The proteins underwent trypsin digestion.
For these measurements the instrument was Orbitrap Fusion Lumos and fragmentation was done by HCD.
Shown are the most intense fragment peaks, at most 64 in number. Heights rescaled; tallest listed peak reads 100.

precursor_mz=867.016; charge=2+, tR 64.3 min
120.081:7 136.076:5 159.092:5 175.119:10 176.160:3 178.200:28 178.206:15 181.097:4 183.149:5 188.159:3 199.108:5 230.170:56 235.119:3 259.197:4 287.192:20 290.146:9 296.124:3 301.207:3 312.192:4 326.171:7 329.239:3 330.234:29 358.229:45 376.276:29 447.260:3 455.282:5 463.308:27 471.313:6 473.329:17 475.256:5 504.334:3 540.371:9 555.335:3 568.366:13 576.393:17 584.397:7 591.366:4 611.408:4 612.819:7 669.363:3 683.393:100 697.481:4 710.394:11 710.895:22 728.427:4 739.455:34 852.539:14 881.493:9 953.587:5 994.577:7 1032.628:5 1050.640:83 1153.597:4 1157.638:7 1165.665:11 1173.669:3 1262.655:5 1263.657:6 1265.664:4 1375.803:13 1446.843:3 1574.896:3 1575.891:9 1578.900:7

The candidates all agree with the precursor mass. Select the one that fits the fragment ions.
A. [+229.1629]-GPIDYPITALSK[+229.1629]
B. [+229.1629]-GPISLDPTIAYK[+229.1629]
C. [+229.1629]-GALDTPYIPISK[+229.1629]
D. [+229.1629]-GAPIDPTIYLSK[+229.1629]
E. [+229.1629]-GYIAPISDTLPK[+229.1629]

Which one? D, [+229.1629]-GAPIDPTIYLSK[+229.1629]. The number of matched b and y ions is 6 for A, 3 for B, 9 for C, 18 for D and 4 for E.

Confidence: 99%
Annotated peaks:
mz,ion
683.393,b5
1050.640,y7
230.170,tag ion
358.229,b2
739.455,y4
376.276,y1
330.234,a2
463.308,y2
287.192,b1
576.393,y3
852.539,y5
1375.803,y10
568.366,b4
1165.665,y8
540.371,a4
881.493,b7
326.171,int. PID
994.577,b8
1157.638,b9
455.282,b3
1032.628,y7-18
953.587,y6
475.256,int. PTIY
136.076,imm(Y)
199.108,int. PT
259.197,a1
312.192,int. PTI
181.097,int. PT-18
1446.843,y11